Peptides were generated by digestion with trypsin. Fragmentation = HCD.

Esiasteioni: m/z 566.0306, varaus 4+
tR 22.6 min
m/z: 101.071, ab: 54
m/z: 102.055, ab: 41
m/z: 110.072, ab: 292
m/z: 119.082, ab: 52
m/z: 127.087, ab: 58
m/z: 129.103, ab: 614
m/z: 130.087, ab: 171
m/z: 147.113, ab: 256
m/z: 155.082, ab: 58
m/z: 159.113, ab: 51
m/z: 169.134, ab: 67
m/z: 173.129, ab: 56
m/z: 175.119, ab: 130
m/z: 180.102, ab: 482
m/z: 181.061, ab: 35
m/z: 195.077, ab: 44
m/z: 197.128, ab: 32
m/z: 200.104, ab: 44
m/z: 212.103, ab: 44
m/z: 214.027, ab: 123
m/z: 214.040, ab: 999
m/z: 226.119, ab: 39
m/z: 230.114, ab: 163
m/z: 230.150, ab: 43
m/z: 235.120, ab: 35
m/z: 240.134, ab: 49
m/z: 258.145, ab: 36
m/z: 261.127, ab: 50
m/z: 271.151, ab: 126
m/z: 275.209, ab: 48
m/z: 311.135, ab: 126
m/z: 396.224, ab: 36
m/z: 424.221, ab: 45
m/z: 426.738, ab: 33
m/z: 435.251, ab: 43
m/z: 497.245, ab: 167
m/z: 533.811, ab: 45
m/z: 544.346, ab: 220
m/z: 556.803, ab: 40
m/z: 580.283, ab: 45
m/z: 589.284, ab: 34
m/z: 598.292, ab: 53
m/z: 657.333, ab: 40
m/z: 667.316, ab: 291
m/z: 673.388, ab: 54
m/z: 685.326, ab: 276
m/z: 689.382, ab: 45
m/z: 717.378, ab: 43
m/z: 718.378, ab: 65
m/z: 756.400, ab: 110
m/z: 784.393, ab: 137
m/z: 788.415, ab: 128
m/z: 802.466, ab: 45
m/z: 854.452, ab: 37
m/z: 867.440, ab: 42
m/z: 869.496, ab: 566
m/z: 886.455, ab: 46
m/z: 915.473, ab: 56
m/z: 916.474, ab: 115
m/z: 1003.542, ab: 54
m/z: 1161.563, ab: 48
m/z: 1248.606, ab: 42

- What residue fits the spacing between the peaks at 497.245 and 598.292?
  The gap amounts to 101.047; the matching residue is threonine (T) at residue mass 101.048.

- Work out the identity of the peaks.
  147.11 y1 | 275.21 y2 | 544.35 y5 | 673.39 y6 | 788.42 y7 | 916.47 y8 | 1161.56 y11 | 1248.61 y12 | 271.15 b2 | 497.25 b4 | 598.29 b5 | 685.33 b6 | 784.39 b7 | 129.10 y1-18 | 130.09 y1-17 | 580.28 b5-18 | 667.32 b6-18 | 867.44 b8-18 | 657.33 a6 | 756.40 a7 | 101.07 immonium Q | 102.06 immonium E

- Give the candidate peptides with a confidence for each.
  RNPETSVTQSSSAQDEPATKK 99%